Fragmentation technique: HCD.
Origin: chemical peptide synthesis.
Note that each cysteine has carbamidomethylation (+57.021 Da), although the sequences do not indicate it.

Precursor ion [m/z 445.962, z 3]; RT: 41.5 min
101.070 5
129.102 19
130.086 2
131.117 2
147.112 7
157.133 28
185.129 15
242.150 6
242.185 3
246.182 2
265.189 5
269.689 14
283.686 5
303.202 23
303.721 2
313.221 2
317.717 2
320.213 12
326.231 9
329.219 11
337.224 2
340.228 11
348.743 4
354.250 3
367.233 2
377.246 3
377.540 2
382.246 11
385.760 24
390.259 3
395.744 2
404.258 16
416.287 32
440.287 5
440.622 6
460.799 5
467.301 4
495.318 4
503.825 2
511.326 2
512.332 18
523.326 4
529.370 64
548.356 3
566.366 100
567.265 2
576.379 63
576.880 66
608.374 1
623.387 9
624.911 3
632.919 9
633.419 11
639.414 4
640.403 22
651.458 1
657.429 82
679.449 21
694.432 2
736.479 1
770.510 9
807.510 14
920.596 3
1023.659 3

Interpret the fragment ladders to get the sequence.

The uncharged mass of the precursor at m/z 445.962 (3+) is 1334.864 Da.

y ladder (C-terminus first), start = water + proton (19.018):
y1 147.112: +128.094 = K
y2 246.182: +99.070 = V
y3 303.202: +57.020 = G
y4 416.287: +113.085 = L/I
y5 529.370: +113.083 = L/I
y6 657.429: +128.059 = Q
y7 770.510: +113.081 = L/I
y? 1023.659: +253.149 = a gap (could be P + R, in either order)
The whole peptide (MH+) lies 312.21 above the last y ion, matching tentatively R + R

b series from the N-terminal end, starting value H+ (1.007):
b2 185.129: +184.122 = a gap (could be A + L/I, in either order)
b3 313.221: +128.092 = K
b5 467.301: +154.080 = a gap (could be G + P, in either order)
b6 566.366: +99.065 = V
b7 679.449: +113.083 = L/I
b8 807.510: +128.061 = Q
b9 920.596: +113.086 = L/I

Partial sequence: <184.122>K<154.080>VLQLLGVK. Read L as L or I.

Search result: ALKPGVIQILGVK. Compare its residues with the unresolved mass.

Gap 184.122 -> AL (184.121)
Gap 154.080 -> PG (154.074)
The whole peptide comes to 1334.865 Da, against 1334.864 measured.

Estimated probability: 0.99
Assignments: b6 at 566.366, y6 at 657.429, y11^2 isotope at 576.880, y5 at 529.370, y11^2 at 576.379, y4 at 416.287, a2 at 157.133, y7^2 at 385.760, y3 at 303.202, y6-NH3 at 640.403, b7 at 679.449, y1-H2O at 129.102, y10^2 at 512.332, b8^2 at 404.258, b2 at 185.129, b8 at 807.510, y6^2 at 329.219, b7^2 at 340.228, y12^2 isotope at 633.419, int KPGV at 382.246, y12^2 at 632.919, y7 at 770.510, y1 at 147.112, int IQ at 242.150, precursor-NH3^3 isotope at 440.622, b6^2 at 283.686, precursor-NH3^3 at 440.287, immonium Q at 101.070, b9^2 at 460.799, y5^2 at 265.189, b5 at 467.301, b6-H2O at 548.356, int LK at 242.185, b9 at 920.596, y7-NH3^2 at 377.246, y10 at 1023.659, int PGVI at 367.233, b3 at 313.221, y2 at 246.182, y1-NH3 at 130.086, b8-NH3^2 at 395.744, y10-NH3^2 at 503.825, int PGVIQI at 608.374, a7 at 651.458